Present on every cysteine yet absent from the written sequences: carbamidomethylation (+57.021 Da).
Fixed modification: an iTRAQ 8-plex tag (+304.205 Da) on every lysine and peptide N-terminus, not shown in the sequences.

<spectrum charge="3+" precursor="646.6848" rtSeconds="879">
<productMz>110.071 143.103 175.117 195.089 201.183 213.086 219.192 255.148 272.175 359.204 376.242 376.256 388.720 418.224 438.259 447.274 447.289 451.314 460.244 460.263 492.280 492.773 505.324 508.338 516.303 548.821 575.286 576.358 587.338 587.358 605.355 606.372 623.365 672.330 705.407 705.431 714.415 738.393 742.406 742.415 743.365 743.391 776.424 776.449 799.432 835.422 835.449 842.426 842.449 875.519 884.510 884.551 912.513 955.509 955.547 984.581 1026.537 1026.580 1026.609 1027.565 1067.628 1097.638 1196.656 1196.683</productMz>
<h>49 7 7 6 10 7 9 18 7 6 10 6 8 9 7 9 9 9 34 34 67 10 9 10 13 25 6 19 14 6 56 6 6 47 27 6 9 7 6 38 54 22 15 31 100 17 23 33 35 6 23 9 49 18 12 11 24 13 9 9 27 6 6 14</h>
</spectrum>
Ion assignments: 175.12 [y1 +R]; 272.18 [y2 +P]; 359.20 [y3 +S]; 460.24 [y4 +T]; 575.29 [y5 +D]; 672.33 [y6 +P]; 743.37 [y7 +A]; 842.43 [y8 +V]; 955.51 [y9 +L]; 1196.66 [y12 +GLA]; 376.26 [b1 +A]; 447.29 [b2 +A]; 605.36 [b4 +SA]; 742.42 [b5 +H]; 799.43 [b6 +G]; 912.51 [b7 +L]; 492.28 [b8 2+ +A]; 548.82 [b9 2+ +L]; 255.15 [y2-NH3]; 516.30 [b3-H2O]; 587.34 [b4-H2O]; 714.42 [a5]; 195.09 [HG internal]; 213.09 [PD internal]; 110.07 [imm. H]
Best candidate: AASAHGLALVAPDTSPR (secure, 99%)
Modifications: only the fixed ones | Monoisotopic mass: 1937.0637 Da | Mass error: -16.1 ppm | Residues whose order the peaks leave open: S3-A4

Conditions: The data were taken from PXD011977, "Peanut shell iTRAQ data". Organism of origin: Arachis hypogaea. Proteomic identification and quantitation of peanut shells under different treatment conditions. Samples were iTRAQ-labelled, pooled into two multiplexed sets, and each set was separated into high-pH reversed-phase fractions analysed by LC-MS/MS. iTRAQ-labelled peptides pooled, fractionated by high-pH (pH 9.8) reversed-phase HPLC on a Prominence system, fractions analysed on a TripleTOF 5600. Conditions of this sample: run type: fraction series; material: shell; extract: high-pH reversed-phase peptide fraction; itraq channels: mixed treatment conditions. The proteins underwent trypsin digestion. What were the spectra measured on? TripleTOF 5600.